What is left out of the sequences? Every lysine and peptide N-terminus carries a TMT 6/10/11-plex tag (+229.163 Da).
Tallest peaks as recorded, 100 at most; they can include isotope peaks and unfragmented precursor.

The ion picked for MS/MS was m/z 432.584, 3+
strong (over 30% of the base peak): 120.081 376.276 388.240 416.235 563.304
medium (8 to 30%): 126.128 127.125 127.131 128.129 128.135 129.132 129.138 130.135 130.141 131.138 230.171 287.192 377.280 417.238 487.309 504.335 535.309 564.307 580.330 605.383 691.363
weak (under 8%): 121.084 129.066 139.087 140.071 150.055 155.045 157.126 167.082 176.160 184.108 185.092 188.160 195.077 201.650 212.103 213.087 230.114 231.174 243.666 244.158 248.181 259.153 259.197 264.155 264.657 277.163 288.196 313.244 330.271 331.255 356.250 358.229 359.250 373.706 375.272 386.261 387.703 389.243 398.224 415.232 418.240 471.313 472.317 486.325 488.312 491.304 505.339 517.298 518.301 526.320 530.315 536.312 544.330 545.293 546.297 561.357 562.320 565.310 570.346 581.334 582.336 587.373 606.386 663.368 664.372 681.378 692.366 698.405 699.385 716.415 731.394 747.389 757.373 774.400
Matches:
* GEFQTQK, confident, 99%
Modified residues: only the fixed ones; Calculated mass: 1294.7287 Da; Share of listed intensity explained: 83%; Cleavages seen: 6 of 6; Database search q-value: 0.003; Protein's organism: Drosophila melanogaster; Measured neutral mass: 1294.730 Da; Stretches of unproven order: none
Identified fragments:
120.081: imm F
121.084: imm F isotope
126.128: reporter ion
127.125: reporter ion
127.131: reporter ion
128.129: reporter ion
128.135: reporter ion
129.132: reporter ion
129.138: reporter ion
130.135: reporter ion
130.141: reporter ion
131.138: reporter ion
212.103: internal-QT-H2O
230.114: internal-QT
230.171: whole tag
231.174: whole tag isotope
244.158: y2-NH3++
259.197: a1+
287.192: b1+
288.196: b1+ isotope
359.250: y1-NH3+
376.276: y1+
377.280: y1+ isotope
388.240: a2+
389.243: a2+ isotope
398.224: b2-H2O+
416.235: b2+
417.238: b2+ isotope
418.240: b2+ 2nd isotope
486.325: y2-H2O+
487.309: y2-NH3+
488.312: y2-NH3+ isotope
504.335: y2+
505.339: y2+ isotope
535.309: a3+
536.312: a3+ isotope
545.293: b3-H2O+
546.297: b3-H2O+ isotope
563.304: b3+
564.307: b3+ isotope
565.310: b3+ 2nd isotope
587.373: y3-H2O+
605.383: y3+
606.386: y3+ isotope
663.368: a4+
664.372: a4+ isotope
691.363: b4+
692.366: b4+ isotope
716.415: y4-NH3+
774.400: b5-H2O+

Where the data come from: The sample under study is from Drosophila melanogaster. Sample conditions: run type: fraction series; strain: w1118; material: thorax (skeletal muscle), male; mixed conditions: age 1 week and 8 weeks; fraction: 15. The digest was prepared with trypsin. Instrument and fragmentation method: Orbitrap Fusion, HCD.